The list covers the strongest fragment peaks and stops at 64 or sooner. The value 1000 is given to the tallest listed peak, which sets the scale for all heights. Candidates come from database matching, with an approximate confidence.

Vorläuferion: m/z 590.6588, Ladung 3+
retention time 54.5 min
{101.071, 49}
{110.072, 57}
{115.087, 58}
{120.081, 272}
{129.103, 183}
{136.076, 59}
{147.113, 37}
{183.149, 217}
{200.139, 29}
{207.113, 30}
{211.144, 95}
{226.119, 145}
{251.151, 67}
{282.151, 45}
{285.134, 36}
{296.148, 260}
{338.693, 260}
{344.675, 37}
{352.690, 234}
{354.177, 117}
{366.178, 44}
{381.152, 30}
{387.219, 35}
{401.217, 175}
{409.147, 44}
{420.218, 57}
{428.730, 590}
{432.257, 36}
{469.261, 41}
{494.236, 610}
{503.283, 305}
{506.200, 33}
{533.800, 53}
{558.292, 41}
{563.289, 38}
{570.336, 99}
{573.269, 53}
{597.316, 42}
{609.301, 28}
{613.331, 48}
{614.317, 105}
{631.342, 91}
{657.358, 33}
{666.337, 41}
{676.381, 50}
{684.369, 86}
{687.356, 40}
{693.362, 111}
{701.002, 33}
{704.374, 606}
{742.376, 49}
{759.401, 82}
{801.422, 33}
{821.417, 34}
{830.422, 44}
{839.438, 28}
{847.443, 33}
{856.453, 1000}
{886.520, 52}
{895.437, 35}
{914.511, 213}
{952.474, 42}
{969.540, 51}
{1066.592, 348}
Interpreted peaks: 147.113: y1+ | 503.283: y5+ | 631.342: y6+ | 759.401: y7+ | 856.453: y8+ | 428.730: y8++ | 969.540: y9+ | 1066.592: y10+ | 533.800: y10++ | 251.151: b2+ | 366.178: b3+ | 494.236: b4+ | 296.148: b5++ | 704.374: b6+ | 352.690: b6++ | 801.422: b7+ | 401.217: b7++ | 914.511: b8+ | 129.103: y1-H2O+ | 613.331: y6-H2O+ | 614.317: y6-NH3+ | 742.376: y7-NH3+ | 420.218: y8-NH3++ | 676.381: a6+ | 886.520: a8+ | 183.149: internal PL-CO | 211.144: internal PL | 226.119: internal QP | 354.177: internal PQQ | 381.152: internal HDQ | 609.301: internal PQQPSA | 101.071: immonium Q | 110.072: immonium H
Plausible peptides:
1) IHDQPLPLPQQPSATK	99%
Chemical formula: C79H128N22O24; Error: +4.2 ppm; Matched intensity: 77%; Cleavages seen: 11 of 15; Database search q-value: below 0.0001; Observed mass: 1768.955 Da; Residues whose order the peaks leave open: I1-H2, P12-T15

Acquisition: Sample details: material: tempeh; extract: SDS lysate, S-Trap tryptic peptides. For digestion, trypsin was used. Precursors were fragmented using HCD; instrument: Orbitrap Exploris 480.